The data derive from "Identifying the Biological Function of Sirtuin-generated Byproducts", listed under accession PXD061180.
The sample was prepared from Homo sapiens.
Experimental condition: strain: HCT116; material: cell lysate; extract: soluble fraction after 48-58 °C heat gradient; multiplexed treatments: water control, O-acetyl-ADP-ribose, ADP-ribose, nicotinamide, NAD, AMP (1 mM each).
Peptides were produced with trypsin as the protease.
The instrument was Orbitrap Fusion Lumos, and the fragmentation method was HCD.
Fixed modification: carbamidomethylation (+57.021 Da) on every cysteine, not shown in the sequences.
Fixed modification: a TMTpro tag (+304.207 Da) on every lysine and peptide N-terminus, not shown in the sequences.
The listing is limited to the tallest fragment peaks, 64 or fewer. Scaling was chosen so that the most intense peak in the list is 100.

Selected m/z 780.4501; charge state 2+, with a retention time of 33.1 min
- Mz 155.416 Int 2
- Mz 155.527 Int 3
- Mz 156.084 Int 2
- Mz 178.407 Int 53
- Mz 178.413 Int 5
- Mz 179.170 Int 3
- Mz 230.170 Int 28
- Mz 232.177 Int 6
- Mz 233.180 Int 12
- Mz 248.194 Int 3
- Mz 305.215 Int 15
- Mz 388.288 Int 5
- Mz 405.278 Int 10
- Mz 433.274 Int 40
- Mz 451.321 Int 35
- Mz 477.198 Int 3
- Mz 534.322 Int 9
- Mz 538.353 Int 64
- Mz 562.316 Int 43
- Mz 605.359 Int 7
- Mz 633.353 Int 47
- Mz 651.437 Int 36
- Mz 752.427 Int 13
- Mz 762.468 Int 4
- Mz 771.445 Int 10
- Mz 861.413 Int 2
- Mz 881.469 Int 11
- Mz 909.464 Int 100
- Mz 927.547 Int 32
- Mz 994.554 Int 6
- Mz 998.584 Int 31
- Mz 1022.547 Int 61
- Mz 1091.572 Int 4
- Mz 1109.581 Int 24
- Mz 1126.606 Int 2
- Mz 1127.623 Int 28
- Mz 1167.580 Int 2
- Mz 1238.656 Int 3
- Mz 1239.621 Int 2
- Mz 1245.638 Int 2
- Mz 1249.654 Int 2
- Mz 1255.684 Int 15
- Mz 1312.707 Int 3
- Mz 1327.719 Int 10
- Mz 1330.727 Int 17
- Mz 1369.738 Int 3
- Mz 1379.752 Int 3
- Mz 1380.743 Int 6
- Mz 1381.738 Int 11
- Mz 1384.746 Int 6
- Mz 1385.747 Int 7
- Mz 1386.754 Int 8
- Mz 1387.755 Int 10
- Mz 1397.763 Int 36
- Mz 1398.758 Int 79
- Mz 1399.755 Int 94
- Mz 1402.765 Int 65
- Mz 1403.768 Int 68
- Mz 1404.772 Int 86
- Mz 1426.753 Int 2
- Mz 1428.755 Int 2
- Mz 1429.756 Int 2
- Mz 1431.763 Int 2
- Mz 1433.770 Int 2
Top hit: QEAFEISK (confidence 99%)
Modifications: only the fixed ones
Calculated monoisotopic mass: 1558.8852 Da
Precursor mass error: +0.3 ppm
Peptide ends: one end was not made by the enzyme
Assignments: b(5) 909.464; y(2) 538.353; b(6) 1022.547; b(3) 633.353; b(2) 562.316; b(1) 433.274; y(3) 651.437; y(1) 451.321; y(5) 927.547; y(6) 998.584; y(7) 1127.623; b(7) 1109.581; whole tag 305.215; a(5) 881.469; p-H2O++ 771.445; a(1) 405.278; a(2) 534.322; a(3) 605.359; a(6) 994.554; b(7)-H2O 1091.572; y(4)-H2O 762.468; int(EAFE) 477.198